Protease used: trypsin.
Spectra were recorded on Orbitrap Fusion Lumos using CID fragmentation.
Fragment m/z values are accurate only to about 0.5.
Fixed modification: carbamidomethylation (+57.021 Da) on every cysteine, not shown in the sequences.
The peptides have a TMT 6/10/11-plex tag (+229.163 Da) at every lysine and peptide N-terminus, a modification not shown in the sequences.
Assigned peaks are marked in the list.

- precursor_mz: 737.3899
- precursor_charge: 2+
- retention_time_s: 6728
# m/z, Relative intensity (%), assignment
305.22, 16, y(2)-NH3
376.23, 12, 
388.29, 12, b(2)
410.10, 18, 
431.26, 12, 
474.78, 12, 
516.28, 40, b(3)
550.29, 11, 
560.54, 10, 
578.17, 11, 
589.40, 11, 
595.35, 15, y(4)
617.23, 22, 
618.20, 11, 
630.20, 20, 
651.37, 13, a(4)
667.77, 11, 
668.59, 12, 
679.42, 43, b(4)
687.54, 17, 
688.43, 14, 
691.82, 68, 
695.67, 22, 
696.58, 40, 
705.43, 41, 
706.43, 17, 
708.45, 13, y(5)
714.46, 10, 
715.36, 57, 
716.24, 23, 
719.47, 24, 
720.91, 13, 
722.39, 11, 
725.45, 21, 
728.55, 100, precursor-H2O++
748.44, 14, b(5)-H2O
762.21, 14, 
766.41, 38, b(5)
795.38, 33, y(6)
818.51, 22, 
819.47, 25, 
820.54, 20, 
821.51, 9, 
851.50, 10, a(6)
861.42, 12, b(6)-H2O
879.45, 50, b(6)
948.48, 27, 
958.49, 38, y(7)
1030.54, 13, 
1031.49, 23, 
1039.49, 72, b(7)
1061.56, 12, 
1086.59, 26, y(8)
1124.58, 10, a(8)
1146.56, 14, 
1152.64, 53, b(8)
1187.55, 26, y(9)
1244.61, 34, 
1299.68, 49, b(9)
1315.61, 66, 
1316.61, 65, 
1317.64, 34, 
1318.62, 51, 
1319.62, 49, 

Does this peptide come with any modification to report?
No modification to report.

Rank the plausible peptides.
GTQYSLCIFR
Confidence in the match: 0.99
Alternatives: nothing close

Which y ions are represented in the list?
y4, y5, y6, y7, y8 and y9.

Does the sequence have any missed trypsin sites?
No missed cleavages.